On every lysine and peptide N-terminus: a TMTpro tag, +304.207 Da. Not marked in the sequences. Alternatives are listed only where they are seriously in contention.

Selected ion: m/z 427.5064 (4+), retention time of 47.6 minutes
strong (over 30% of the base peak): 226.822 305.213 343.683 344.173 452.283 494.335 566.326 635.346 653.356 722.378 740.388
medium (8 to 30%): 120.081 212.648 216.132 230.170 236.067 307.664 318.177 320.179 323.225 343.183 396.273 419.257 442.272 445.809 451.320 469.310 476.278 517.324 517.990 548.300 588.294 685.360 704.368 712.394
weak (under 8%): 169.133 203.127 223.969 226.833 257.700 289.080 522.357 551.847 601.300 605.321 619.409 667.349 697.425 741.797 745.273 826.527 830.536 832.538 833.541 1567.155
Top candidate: NGEDPVAIRK
Match confidence: 99%
Modifications: only the fixed ones
Formula: C62[13C]14H129N17[15N]4O22
Calculated monoisotopic mass: 1705.9972 Da
Precursor mass error: -0.4 ppm
Matched intensity: 23%
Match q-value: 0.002
Precursor neutral mass: 1705.996 Da
Order taken from the database: A7-R9
Ions assigned: y1 +K (451.320); y4^2 +AIR (396.273); y5^2 +V (445.809); y6^2 +P (494.335); y7^2 +D (551.847); b1 +N (419.257); b2 +G (476.278); b3 +E (605.321); b3-NH3 (588.294); intact tag (305.213)

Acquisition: Peptides were produced with trypsin as the protease. MS/MS acquired on Orbitrap Fusion Lumos.